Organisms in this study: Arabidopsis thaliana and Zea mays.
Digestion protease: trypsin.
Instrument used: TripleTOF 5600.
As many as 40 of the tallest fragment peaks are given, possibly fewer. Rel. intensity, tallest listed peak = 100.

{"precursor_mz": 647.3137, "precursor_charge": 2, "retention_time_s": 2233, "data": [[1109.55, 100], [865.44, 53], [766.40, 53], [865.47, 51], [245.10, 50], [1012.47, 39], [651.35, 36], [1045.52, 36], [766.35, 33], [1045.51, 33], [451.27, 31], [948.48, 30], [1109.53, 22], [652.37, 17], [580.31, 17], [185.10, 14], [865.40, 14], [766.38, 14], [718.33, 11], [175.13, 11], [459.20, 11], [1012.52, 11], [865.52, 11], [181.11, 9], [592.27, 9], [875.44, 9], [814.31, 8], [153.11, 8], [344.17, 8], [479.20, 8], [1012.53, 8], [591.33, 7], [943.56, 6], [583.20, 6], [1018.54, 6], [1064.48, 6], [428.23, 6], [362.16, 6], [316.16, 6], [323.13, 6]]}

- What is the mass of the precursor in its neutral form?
  1292.613 Da = 2 × (m/z − 1.00728).

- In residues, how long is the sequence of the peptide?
  The peptide has 11 residues.

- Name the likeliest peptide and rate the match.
  [Acetyl]-AAPM[Oxidation]VDAEYLR (firm, 99%)

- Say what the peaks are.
  - internal-PM[Oxidation]V, 344.17
- y3, 451.27
- internal-PM[Oxidation]VD, 459.20
- y4, 580.31
- y5, 651.35
- y6, 766.38
- y7, 865.44
- y8-CH4SO, 948.48
- y8, 1012.47
- y9-CH4SO, 1045.52
- y9, 1109.53

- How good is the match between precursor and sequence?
  Error in ppm: +4.4 (calculated m/z 647.3108).

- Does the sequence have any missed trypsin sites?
  None.